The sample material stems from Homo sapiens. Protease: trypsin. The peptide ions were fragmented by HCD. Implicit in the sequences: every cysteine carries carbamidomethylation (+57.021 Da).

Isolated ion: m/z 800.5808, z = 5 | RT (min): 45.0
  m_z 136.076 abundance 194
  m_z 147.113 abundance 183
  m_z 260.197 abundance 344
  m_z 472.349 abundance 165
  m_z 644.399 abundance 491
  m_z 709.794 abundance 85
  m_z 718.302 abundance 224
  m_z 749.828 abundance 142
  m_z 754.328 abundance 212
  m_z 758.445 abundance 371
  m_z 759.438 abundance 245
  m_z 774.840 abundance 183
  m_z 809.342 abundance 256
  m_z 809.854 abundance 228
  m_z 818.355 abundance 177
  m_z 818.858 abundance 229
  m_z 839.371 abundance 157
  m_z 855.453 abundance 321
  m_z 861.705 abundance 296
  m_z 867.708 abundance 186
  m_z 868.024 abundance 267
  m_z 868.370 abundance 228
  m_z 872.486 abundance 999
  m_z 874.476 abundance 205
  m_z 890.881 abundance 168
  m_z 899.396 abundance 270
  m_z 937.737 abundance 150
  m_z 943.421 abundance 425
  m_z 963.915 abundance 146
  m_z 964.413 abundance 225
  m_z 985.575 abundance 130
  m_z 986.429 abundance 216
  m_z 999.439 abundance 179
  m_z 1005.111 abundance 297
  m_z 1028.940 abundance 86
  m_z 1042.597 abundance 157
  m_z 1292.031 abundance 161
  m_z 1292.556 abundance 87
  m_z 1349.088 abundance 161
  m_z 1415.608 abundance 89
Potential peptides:
#1 AGSYTSQHSYHSELSYQESFHSSINQGLNNGDLVLK selected as M+1 (85%)
Molecular formula: C173H257N49O61
Monoisotopic mass: 3996.8515 Da
Share of listed intensity explained: 71%
Backbone bonds with an ion: 14 of 35
From protein: V-set and immunoglobulin domain-containing protein 8 (VSIG8, P0DPA2)
Position in protein: 192-227
Neutral mass: 3997.868 Da (M+1 peak)
Stretches of unproven order: A1-E13, Y16-Q17, E18-S23, I24-N25, G31-D32, L33-V34
Matched peaks:
136.076,Imm-Y
147.113,y1
260.197,y2
472.349,y4
644.399,y6
709.794,b13-NH3++
718.302,b13++
758.445,y7
774.840,b14++
809.342,b15-H2O++
809.854,b15-NH3++
818.355,b15++
818.858,b15++ M+1
855.453,y8-NH3
867.708,b23+++
872.486,y8
890.881,b16-H2O++
943.421,b25+++
963.915,b17++
964.413,b17++ M+1
985.575,y9
1005.111,b27+++
1042.597,y10
1292.031,b23-H2O++
1292.556,b23-NH3++
1349.088,b24-NH3++